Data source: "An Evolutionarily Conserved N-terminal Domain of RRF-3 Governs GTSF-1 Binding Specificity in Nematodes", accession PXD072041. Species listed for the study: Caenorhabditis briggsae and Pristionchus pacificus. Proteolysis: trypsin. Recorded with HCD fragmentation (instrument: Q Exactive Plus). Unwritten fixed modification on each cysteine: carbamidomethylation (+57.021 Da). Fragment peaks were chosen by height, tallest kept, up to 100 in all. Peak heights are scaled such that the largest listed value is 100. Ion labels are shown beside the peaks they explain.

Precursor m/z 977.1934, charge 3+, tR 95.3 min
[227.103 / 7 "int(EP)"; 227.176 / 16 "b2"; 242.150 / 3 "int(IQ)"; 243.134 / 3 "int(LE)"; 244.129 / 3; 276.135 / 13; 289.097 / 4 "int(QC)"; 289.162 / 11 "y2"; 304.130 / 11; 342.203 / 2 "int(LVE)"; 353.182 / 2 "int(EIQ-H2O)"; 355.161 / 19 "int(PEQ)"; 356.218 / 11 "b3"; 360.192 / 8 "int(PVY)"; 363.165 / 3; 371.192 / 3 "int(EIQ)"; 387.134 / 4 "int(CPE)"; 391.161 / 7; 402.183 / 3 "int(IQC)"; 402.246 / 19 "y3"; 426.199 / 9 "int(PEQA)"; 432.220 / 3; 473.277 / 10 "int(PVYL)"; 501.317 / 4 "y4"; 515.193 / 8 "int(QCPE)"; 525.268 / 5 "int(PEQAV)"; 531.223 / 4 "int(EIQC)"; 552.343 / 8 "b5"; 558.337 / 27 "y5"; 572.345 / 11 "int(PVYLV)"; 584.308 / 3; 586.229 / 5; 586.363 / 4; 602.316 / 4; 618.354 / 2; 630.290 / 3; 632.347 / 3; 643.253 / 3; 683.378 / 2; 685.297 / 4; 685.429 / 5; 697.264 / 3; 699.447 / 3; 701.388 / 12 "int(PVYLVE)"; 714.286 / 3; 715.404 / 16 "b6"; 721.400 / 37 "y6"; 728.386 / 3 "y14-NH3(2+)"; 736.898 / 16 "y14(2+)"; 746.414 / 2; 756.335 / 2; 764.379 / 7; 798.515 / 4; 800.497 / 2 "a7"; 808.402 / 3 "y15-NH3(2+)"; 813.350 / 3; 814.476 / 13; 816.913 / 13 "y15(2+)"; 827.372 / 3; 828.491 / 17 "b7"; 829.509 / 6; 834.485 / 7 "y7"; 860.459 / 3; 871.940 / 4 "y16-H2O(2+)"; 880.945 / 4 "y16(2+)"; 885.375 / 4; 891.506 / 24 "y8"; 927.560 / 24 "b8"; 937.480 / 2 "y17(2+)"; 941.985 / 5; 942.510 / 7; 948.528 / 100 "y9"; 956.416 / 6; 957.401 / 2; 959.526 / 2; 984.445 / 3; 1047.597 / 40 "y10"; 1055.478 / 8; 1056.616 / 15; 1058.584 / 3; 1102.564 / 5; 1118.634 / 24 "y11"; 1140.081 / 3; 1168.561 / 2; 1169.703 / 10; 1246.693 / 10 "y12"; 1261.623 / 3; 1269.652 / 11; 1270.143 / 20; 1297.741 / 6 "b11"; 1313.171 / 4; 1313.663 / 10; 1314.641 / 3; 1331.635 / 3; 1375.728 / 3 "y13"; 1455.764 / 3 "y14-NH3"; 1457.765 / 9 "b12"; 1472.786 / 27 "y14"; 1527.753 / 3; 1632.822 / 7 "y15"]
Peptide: LLEPVYLVEIQCPEQAVGGIYGVLNR [high, 99%]
Modifications: only the fixed ones; Calculated monoisotopic mass: 2928.5419 Da; Precursor error: +5.6 ppm; Cleavages seen: 22 of 25; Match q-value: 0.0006; Measured neutral mass: 2928.558 Da; Stretches of unproven order: P4-V5, N25-R26